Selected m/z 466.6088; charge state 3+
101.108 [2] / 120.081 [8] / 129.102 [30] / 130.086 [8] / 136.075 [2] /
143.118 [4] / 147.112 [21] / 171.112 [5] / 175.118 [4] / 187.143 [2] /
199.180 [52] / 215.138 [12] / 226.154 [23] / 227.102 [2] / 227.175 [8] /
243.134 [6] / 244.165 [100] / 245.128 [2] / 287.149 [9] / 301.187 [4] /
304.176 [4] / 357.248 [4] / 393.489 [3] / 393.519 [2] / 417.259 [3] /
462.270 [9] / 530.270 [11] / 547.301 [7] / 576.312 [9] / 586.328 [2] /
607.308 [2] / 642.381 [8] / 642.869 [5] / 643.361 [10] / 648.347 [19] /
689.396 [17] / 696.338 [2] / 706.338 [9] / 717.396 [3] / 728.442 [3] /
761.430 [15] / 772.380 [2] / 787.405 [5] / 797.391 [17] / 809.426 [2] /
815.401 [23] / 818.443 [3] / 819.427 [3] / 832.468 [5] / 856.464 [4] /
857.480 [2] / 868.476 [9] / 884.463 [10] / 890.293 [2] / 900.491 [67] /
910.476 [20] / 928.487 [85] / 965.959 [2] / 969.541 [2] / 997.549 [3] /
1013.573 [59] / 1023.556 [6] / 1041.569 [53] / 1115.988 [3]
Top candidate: ILFRPEPSTLPK
Confidence: high, 99%
Not ruled out: -
Formula: C66H108N16O17; Theoretical neutral mass: 1396.8078 Da; Mass error: -2.3 ppm; Taxon: Schistosoma mansoni
Interpreted peaks:
101.108 [2] imm K / 120.081 [8] imm F / 129.102 [30] y1-H2O / 130.086 [8] y1-NH3 / 136.075 [2] none /
143.118 [4] none / 147.112 [21] y1 / 171.112 [5] none / 175.118 [4] none / 187.143 [2] none /
199.180 [52] a2 / 215.138 [12] none / 226.154 [23] y2-H2O / 227.102 [2] none / 227.175 [8] b2 /
243.134 [6] none / 244.165 [100] y2 / 245.128 [2] none / 287.149 [9] none / 301.187 [4] none /
304.176 [4] none / 357.248 [4] y3 / 393.489 [3] none / 393.519 [2] none / 417.259 [3] internal LFR /
462.270 [9] none / 530.270 [11] internal FRPE / 547.301 [7] none / 576.312 [9] none / 586.328 [2] y10(2+) /
607.308 [2] none / 642.381 [8] y6 / 642.869 [5] y11(2+) / 643.361 [10] none / 648.347 [19] none /
689.396 [17] none / 696.338 [2] none / 706.338 [9] none / 717.396 [3] none / 728.442 [3] none /
761.430 [15] none / 772.380 [2] none / 787.405 [5] none / 797.391 [17] none / 809.426 [2] none /
815.401 [23] none / 818.443 [3] none / 819.427 [3] none / 832.468 [5] none / 856.464 [4] none /
857.480 [2] none / 868.476 [9] y8 / 884.463 [10] none / 890.293 [2] none / 900.491 [67] none /
910.476 [20] none / 928.487 [85] none / 965.959 [2] none / 969.541 [2] none / 997.549 [3] none /
1013.573 [59] a9 / 1023.556 [6] b9-H2O / 1041.569 [53] b9 / 1115.988 [3] none
Probably mixed in: VALTLMQR (2+, m/z 466.27): b2 171.112, y1 175.118, y4 547.301, y5 648.347, y6 761.430, y7 832.468

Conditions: The sample comes from Schistosoma mansoni. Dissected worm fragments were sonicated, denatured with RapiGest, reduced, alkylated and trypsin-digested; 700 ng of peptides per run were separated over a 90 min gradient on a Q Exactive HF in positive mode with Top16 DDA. Sample conditions: material: esophageal fragment of adult worm; time: adult, 45 days after mouse infection. Protein digestion was performed with trypsin. Run on Q Exactive HF.